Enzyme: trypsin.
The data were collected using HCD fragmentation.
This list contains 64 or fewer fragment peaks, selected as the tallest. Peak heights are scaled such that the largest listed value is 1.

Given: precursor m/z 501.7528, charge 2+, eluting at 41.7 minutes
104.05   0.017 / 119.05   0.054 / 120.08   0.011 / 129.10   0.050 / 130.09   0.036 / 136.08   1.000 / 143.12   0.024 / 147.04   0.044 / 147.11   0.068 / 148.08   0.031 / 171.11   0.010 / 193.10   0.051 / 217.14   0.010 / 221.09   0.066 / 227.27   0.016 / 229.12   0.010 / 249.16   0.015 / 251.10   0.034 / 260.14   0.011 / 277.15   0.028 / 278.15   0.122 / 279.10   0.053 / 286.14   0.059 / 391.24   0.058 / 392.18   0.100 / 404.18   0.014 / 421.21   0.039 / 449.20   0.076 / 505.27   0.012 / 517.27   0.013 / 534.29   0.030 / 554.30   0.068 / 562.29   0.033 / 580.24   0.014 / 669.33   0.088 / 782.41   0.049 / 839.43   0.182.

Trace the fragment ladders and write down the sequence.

The precursor appears at m/z 501.7528 with charge 2+; its neutral mass is 1001.491 Da.

Starting from water plus a proton (19.018), the y series reads from the C-terminus:
y1 147.11: +128.09 = K
y2 278.15: +131.04 = M
y3 391.24: +113.09 = L/I
y4 554.30: +163.06 = Y
y5 669.33: +115.03 = D
y6 782.41: +113.08 = L/I
y7 839.43: +57.02 = G
Delta mass, final y ion to intact peptide (MH+): 163.07 = Y

b series, read from the N-terminus, starting from a proton (1.007):
b2 221.09: +220.08 = possibly G + Y
b4 449.20: +228.11 = possibly D + L/I, or E + V, or M + P

Peptide matched to the spectrum: YGIDYLMK, computed mass 1001.489 Da. Telling L from I takes more than these masses.

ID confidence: 0.99
Explained peaks:
104.05 → M immonium
129.10 → y1-H2O
130.09 → y1-NH3
136.08 → Y immonium
143.12 → int. GI-CO
147.11 → y1
171.11 → int. GI
193.10 → a2
221.09 → b2
229.12 → int. ID
249.16 → int. YL-CO
251.10 → int. DY-CO
260.14 → y2-H2O
277.15 → int. YL
278.15 → y2
279.10 → int. DY
286.14 → int. GID
391.24 → y3
392.18 → int. IDY
421.21 → a4
449.20 → b4
505.27 → int. IDYL
554.30 → y4
669.33 → y5
782.41 → y6
839.43 → y7